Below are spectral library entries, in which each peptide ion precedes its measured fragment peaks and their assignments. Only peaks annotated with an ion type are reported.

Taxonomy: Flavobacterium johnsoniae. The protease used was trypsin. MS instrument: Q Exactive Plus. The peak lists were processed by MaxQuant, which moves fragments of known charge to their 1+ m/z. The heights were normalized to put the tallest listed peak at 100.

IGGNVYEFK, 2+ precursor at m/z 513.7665
72.082,6.2 <imm. V>
84.045,6.7 <imm. E-H2O>
84.081,14.1 <imm. K-NH3>
86.097,100.0 <imm. L/I>
87.056,3.4 <imm. N>
102.055,2.0 <imm. E>
120.081,8.4 <imm. F>
129.102,19.2 <y1-H2O>
130.087,5.2 <y1-NH3>
136.076,12.4 <imm. Y>
143.118,6.1 <a2>
147.113,9.3 <y1>
171.113,7.4 <b2>
172.072,2.4 <internal GN>
229.094,3.2 <internal GGN>
271.140,1.2 <internal GNV>
293.113,1.2 <internal YE>
294.182,9.4 <y2>
328.162,2.4 <internal GGNV>
405.213,4.6 <y3-H2O>
423.221,1.8 <y3>
586.291,8.5 <y4>
685.354,1.8 <y5>
856.418,5.8 <y7>
913.442,31.4 <y8>
Confidence: secure

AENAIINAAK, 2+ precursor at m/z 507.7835
84.045,9.0 <imm. E-H2O>
84.081,43.0 <imm. K-NH3>
86.097,100.0 <imm. L/I>
87.056,29.2 <imm. N>
102.055,17.3 <imm. E>
129.102,44.5 <y1-H2O>
130.086,8.6 <y1-NH3>
147.112,41.4 <y1>
173.092,68.0 <a2>
201.087,39.7 <b2>
299.170,21.2 <internal NAI>
315.130,22.0 <b3>
403.229,22.9 <y4>
516.313,69.0 <y5>
629.397,40.0 <y6>
700.429,25.7 <y7>
814.471,70.3 <y8>
Confidence: secure

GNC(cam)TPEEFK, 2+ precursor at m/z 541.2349
172.071,35.5 <b2>
294.181,30.8 <y2>
649.318,100.0 <y5>
750.371,21.9 <y6>
910.407,18.4 <y7>
Confidence: secure